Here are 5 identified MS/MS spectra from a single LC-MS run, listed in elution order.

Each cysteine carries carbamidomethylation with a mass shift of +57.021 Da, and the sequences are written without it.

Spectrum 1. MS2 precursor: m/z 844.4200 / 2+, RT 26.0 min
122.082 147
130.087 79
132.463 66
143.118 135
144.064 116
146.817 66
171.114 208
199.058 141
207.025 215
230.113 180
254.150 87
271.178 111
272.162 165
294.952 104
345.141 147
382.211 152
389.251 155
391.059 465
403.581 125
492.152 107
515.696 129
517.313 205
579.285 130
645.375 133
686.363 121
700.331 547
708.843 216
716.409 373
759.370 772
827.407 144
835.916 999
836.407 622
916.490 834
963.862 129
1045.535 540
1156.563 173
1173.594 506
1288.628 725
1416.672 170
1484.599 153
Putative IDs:
1. GLTQDQEAEAQQNKK, secure
Intensity explained: 71%
Order not shown by the fragments: G1-L2, A8-E9, N13-K15
Marked peaks: {"389.25": "y3", "517.31": "y4", "645.38": "y5", "716.41": "y6", "916.49": "y8", "1045.54": "y9", "1173.59": "y10", "1288.63": "y11", "1416.67": "y12", "708.84": "y12++", "759.37": "y13++", "171.11": "b2", "272.16": "b3", "130.09": "y1-NH3", "1156.56": "y10-NH3", "700.33": "y12-NH3++", "254.15": "b3-H2O", "382.21": "b4-H2O", "143.12": "a2", "835.92": "precursor-NH3++", "230.11": "internal TQ", "345.14": "internal TQD"}

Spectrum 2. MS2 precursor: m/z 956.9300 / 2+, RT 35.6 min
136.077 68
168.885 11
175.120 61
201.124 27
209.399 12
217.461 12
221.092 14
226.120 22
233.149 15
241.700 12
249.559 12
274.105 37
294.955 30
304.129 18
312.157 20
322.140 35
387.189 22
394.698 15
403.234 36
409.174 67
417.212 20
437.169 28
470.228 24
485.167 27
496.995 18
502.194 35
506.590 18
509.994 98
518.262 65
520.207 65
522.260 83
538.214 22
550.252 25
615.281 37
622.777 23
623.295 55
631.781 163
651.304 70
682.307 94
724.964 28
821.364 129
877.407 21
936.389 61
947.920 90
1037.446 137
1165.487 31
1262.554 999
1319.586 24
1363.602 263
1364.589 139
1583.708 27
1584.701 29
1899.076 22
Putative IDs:
1. LSEGYTPQTDTSDDLDR, secure
Intensity explained: 77%
Order not shown by the fragments: L1-S2, T11-D13, L15-D16
Marked peaks: {"175.12": "y1", "403.23": "y3", "518.26": "y4", "821.36": "y7", "936.39": "y8", "1037.45": "y9", "1165.49": "y10", "1262.55": "y11", "631.78": "y11++", "1363.60": "y12", "682.31": "y12++", "1583.71": "y14", "201.12": "b2", "387.19": "b4", "550.25": "b5", "651.30": "b6", "615.28": "y5-H2O", "622.78": "y11-H2O++", "312.16": "b3-H2O", "522.26": "a5", "947.92": "precursor-H2O++", "221.09": "internal GY", "226.12": "internal PQ", "274.11": "internal SEG", "304.13": "internal GYT-H2O", "322.14": "internal GYT", "437.17": "internal SEGY", "136.08": "Y immonium", "1584.70": "y14 isotope"}

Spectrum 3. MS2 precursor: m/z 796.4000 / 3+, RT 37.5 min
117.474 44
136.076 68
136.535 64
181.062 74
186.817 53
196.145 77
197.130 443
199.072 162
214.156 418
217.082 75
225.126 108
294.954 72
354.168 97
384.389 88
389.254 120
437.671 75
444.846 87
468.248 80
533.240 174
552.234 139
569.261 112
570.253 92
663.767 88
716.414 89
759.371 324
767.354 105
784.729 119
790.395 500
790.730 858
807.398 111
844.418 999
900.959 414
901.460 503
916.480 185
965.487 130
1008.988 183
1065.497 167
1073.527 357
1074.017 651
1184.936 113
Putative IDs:
1. QIESELGLTQDQEAEAQQNKK, probable
Intensity explained: 68%
Order not shown by the fragments: Q1-I2, G7-L8, T9-E13, A14-E15, A16-Q18, N19-K21
Marked peaks: {"389.25": "y3", "716.41": "y6", "916.48": "y8", "759.37": "y13++", "844.42": "y15++", "900.96": "y16++", "965.49": "y17++", "1008.99": "y18++", "1073.53": "y19++", "807.40": "y14-NH3++", "225.13": "b2-NH3", "354.17": "b3-NH3", "569.26": "b5-H2O", "570.25": "b5-NH3", "214.16": "a2", "790.40": "precursor-H2O+++", "790.73": "precursor-NH3+++", "199.07": "internal ES-H2O", "217.08": "internal ES", "901.46": "y16++ isotope"}

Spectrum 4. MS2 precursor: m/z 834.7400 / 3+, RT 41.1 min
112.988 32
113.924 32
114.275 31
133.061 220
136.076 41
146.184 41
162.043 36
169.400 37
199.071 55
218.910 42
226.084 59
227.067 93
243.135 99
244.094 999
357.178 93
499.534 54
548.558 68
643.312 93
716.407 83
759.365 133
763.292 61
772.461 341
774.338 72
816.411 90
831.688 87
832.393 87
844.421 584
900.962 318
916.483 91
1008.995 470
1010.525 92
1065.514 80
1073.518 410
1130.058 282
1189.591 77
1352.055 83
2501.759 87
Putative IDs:
1. DQIESELGLTQDQEAEAQQNKK, probable
Intensity explained: 66%
Order not shown by the fragments: D1-Q2, S5-E6, G8-L9, T10-E14, A15-E16, A17-K22
Marked peaks: {"716.41": "y6", "916.48": "y8", "759.37": "y13++", "844.42": "y15++", "900.96": "y16++", "1009.00": "y18++", "1073.52": "y19++", "1130.06": "y20++", "244.09": "b2", "357.18": "b3", "226.08": "b2-H2O", "227.07": "b2-NH3", "243.14": "internal IE"}

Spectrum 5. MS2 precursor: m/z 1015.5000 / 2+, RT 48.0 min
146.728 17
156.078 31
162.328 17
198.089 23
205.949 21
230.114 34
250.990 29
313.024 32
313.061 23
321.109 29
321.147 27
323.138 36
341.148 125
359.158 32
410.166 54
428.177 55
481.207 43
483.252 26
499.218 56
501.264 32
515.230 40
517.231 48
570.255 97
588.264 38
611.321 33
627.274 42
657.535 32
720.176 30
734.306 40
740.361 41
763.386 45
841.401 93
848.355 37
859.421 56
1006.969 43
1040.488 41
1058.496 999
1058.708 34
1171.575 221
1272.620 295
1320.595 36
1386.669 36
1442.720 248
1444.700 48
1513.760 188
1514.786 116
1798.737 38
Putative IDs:
1. ETQSAAGLTLPLNSDQTFH, secure
Intensity explained: 77%
Order not shown by the fragments: E1-Q3, S4-A5, G7-L8, P11-L12, S14-F18
Marked peaks: {"156.08": "y1", "734.31": "y6", "848.36": "y7", "1058.50": "y9", "1171.58": "y10", "1272.62": "y11", "1442.72": "y13", "1513.76": "y14", "359.16": "b3", "517.23": "b5", "588.26": "b6", "859.42": "b9", "515.23": "y4-NH3", "1040.49": "y9-H2O", "341.15": "b3-H2O", "428.18": "b4-H2O", "499.22": "b5-H2O", "570.26": "b6-H2O", "627.27": "b7-H2O", "740.36": "b8-H2O", "841.40": "b9-H2O", "1006.97": "precursor-NH3++", "230.11": "internal TQ"}

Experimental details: Organism(s): Homo sapiens. MS2 fragmentation method: HCD.